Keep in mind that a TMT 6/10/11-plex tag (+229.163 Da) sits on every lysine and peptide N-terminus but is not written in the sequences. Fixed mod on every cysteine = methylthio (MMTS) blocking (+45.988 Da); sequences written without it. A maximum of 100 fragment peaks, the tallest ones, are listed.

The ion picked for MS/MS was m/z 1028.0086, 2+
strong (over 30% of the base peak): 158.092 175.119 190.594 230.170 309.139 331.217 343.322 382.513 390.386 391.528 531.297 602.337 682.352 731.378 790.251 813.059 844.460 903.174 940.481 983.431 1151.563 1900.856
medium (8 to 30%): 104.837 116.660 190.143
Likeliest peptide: TEAAELVEGEDSAYSVR - firm, 99%
Modifications: only the fixed ones
Formula: C84[13C]4H140N21[15N]O34
Monoisotopic mass: 2054.0007 Da
Precursor mass error: +1.0 ppm
Intensity explained: 55%
Measured neutral mass: 2054.003 Da
Marked peaks: 175.119 = y1; 682.352 = y6; 983.431 = y9; 331.217 = b1; 531.297 = b3; 602.337 = b4; 731.378 = b5; 844.460 = b6; 158.092 = y1-NH3; 230.170 = tag ion

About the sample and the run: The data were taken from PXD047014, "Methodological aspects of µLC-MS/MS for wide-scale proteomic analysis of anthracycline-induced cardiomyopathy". The sample was sourced from Oryctolagus cuniculus. The proteins had been digested by trypsin. Spectra were recorded on Q Exactive using HCD fragmentation.